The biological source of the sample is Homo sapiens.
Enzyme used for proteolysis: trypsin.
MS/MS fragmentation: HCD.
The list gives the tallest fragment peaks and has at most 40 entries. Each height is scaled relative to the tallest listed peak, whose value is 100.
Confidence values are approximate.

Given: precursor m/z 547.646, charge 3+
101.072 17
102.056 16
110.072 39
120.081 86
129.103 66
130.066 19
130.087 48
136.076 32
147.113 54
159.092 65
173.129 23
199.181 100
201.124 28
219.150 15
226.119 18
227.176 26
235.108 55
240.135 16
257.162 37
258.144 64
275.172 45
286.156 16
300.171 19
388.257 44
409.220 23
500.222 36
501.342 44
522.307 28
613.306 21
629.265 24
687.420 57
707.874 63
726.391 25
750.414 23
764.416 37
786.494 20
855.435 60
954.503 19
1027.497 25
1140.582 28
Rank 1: LLNRN[Deamidated]NEVWLIQK
Probability correct: 0.35
Other possibilities: LLN[Deamidated]RNNEVWLIQK 0.35; LLNRNN[Deamidated]EVWLIQK 0.30
Localization is not certain.
From protein: Heme-binding protein 2 (HEBP2, Q9Y5Z4); Position in protein: 185-197; Species: Homo sapiens; Neutral mass: 1639.916 Da
Peak identities (top candidate): 101.072 is immonium Q; 102.056 is immonium E; 129.103 is y1-H2O; 130.087 is y1-NH3; 147.113 is y1; 159.092 is immonium W; 199.181 is a2; 227.176 is b2; 257.162 is y2-H2O; 258.144 is y2-NH3; 275.172 is y2; 286.156 is int. VW; 300.171 is int. WL; 388.257 is y3; 500.222 is int. NRN[Deamidated]N; 501.342 is y4; 687.420 is y5; 707.874 is y11^2+; 726.391 is b6; 764.416 is y12^2+; 786.494 is y6; 855.435 is b7; 954.503 is b8; 1140.582 is b9